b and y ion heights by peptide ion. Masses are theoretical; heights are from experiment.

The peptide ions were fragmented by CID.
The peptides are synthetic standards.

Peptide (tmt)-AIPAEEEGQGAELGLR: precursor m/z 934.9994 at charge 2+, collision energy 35
  301.207 = 190 <b1>
  414.291 = 340 <b2>
  458.309 = 70 <y4>
  582.381 = 30 <b4>
  587.351 = 20 <y5>
  658.388 = 20 <y6>
  711.424 = 80 <b5>
  715.410 = 60 <y7>
  728.357 = 40 <y14 2+>
  784.899 = 30 <y15 2+>
  840.466 = 70 <b6>
  843.468 = 10 <y8>
  900.490 = 210 <y9>
  969.509 = 90 <b7>
  1026.531 = 20 <b8>
  1029.532 = 110 <y10>
  1154.589 = 40 <b9>
  1158.575 = 120 <y11>
  1211.611 = 20 <b10>
  1282.648 = 30 <b11>
  1287.618 = 50 <y12>
  1358.655 = 40 <y13>
  1411.690 = 70 <b12>
  1455.707 = 1000 <y14>
  1524.774 = 20 <b13>
  1568.792 = 70 <y15>
  1581.796 = 10 <b14>
  1694.880 = 20 <b15>

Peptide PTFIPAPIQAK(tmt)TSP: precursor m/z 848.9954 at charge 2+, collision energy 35
  346.176 = 120 <b3>
  459.260 = 170 <b4>
  535.824 = 50 <y8 2+>
  556.313 = 20 <b5>
  619.869 = 310 <y10 2+>
  627.350 = 70 <b6>
  661.408 = 30 <y4>
  676.411 = 50 <y11 2+>
  697.424 = 30 <b11 2+>
  732.445 = 40 <y5>
  747.948 = 40 <b12 2+>
  749.945 = 30 <y12 2+>
  791.464 = 400 <b13 2+>
  800.469 = 50 <y13 2+>
  837.487 = 10 <b8>
  860.504 = 30 <y6>
  1036.583 = 20 <b10>
  1070.641 = 210 <y8>
  1141.678 = 40 <y9>
  1238.731 = 1000 <y10>
  1351.815 = 20 <y11>

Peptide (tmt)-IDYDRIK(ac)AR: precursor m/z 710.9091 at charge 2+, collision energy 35
  343.254 = 130 <b1>
  400.741 = 90 <y6 2+>
  416.262 = 80 <y3>
  446.740 = 20 <b5 2+>
  458.281 = 740 <b2>
  482.272 = 450 <y7 2+>
  503.282 = 10 <b6 2+>
  529.346 = 260 <y4>
  539.786 = 70 <y8 2+>
  588.335 = 70 <b7 2+>
  621.345 = 100 <b3>
  623.853 = 280 <b8 2+>
  685.447 = 810 <y5>
  736.371 = 1000 <b4>
  800.474 = 30 <y6>
  892.473 = 50 <b5>
  963.537 = 330 <y7>
  1005.557 = 40 <b6>
  1078.564 = 60 <y8>
  1175.662 = 50 <b7>
  1246.699 = 200 <b8>

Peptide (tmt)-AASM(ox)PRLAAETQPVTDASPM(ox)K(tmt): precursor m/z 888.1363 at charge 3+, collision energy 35
  376.276 = 53 <y1>
  620.364 = 158 <y3>
  622.337 = 53 <b10 2+>
  707.396 = 53 <y4>
  736.890 = 263 <b12 2+>
  778.433 = 158 <y5>
  834.951 = 211 <b14 2+>
  845.930 = 1000 <y14 2+>
  942.988 = 316 <b16 2+>
  978.507 = 105 <b17 2+>
  994.508 = 53 <y7>
  1022.023 = 211 <b18 2+>
  1190.629 = 158 <y9>

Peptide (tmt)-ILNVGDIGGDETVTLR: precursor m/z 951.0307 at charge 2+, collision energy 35
  343.254 = 150 <b1>
  389.251 = 30 <y3>
  456.338 = 150 <b2>
  474.243 = 10 <y9 2+>
  488.319 = 20 <y4>
  570.381 = 330 <b3>
  589.367 = 160 <y5>
  669.450 = 220 <b4>
  718.409 = 530 <y6>
  726.471 = 80 <b5>
  779.907 = 20 <y15 2+>
  833.436 = 40 <y7>
  841.498 = 1000 <b6>
  890.458 = 50 <y8>
  954.582 = 60 <b7>
  1011.604 = 70 <b8>
  1060.563 = 810 <y10>
  1068.625 = 30 <b9>
  1175.590 = 60 <y11>
  1183.652 = 350 <b10>
  1232.612 = 380 <y12>
  1312.695 = 90 <b11>
  1331.680 = 110 <y13>
  1413.742 = 30 <b12>
  1445.723 = 170 <y14>
  1512.811 = 40 <b13>
  1558.807 = 210 <y15>
  1613.858 = 20 <b14>
  1726.943 = 40 <b15>

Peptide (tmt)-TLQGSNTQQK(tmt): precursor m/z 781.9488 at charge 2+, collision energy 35
  331.218 = 367 <b1>
  376.276 = 833 <y1>
  444.302 = 500 <b2>
  496.272 = 100 <y7 2+>
  504.334 = 467 <y2>
  560.301 = 67 <y8 2+>
  572.361 = 633 <b3>
  616.843 = 133 <y9 2+>
  629.382 = 200 <b4>
  632.393 = 300 <y3>
  716.414 = 900 <b5>
  733.441 = 867 <y4>
  830.457 = 267 <b6>
  847.484 = 233 <y5>
  931.505 = 200 <b7>
  934.516 = 333 <y6>
  991.537 = 1000 <y7>
  1059.563 = 333 <b8>
  1119.596 = 633 <y8>
  1187.622 = 367 <b9>
  1232.680 = 467 <y9>

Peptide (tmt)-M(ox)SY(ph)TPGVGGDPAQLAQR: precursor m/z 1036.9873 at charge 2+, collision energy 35
  374.215 = 10 <y3>
  377.206 = 10 <b1>
  487.299 = 20 <y4>
  615.357 = 20 <y5>
  783.447 = 1000 <y7>
  808.315 = 60 <b4>
  898.474 = 20 <y8>
  955.496 = 140 <y9>
  962.389 = 10 <b6>
  1012.517 = 90 <y10>
  1061.458 = 50 <b7>
  1111.585 = 20 <y11>
  1118.479 = 20 <b8>
  1168.607 = 10 <y12>
  1175.500 = 10 <b9>
  1265.660 = 150 <y13>
  1290.527 = 450 <b10>
  1366.707 = 30 <y14>
  1586.676 = 10 <b13>
  1696.769 = 20 <y16>
  1699.760 = 10 <b14>
  1898.856 = 10 <b16>

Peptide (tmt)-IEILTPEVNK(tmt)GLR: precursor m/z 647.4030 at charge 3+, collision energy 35
  343.254 = 130 <b1>
  345.224 = 30 <y3>
  351.745 = 20 <y4 2+>
  408.766 = 30 <y5 2+>
  458.301 = 550 <y6 2+>
  472.297 = 340 <b2>
  571.348 = 420 <y8 2+>
  585.381 = 260 <b3>
  621.872 = 210 <y9 2+>
  678.414 = 140 <y10 2+>
  698.465 = 280 <b4>
  702.482 = 20 <y4>
  734.956 = 330 <y11 2+>
  798.492 = 300 <b10 2+>
  799.513 = 1000 <b5>
  816.525 = 60 <y5>
  827.003 = 180 <b11 2+>
  883.545 = 440 <b12 2+>
  896.565 = 10 <b6>
  915.594 = 30 <y6>
  1025.608 = 200 <b7>
  1044.636 = 10 <y7>
  1124.676 = 70 <b8>
  1141.689 = 230 <y8>
  1242.737 = 70 <y9>
  1355.821 = 30 <y10>

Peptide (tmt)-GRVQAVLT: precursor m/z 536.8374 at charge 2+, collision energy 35
  233.150 = 30 <y2>
  335.714 = 30 <b4 2+>
  371.232 = 90 <b5 2+>
  420.766 = 460 <b6 2+>
  443.293 = 20 <b2>
  477.308 = 1000 <b7 2+>
  741.457 = 40 <b5>
  840.525 = 130 <b6>
  953.609 = 30 <b7>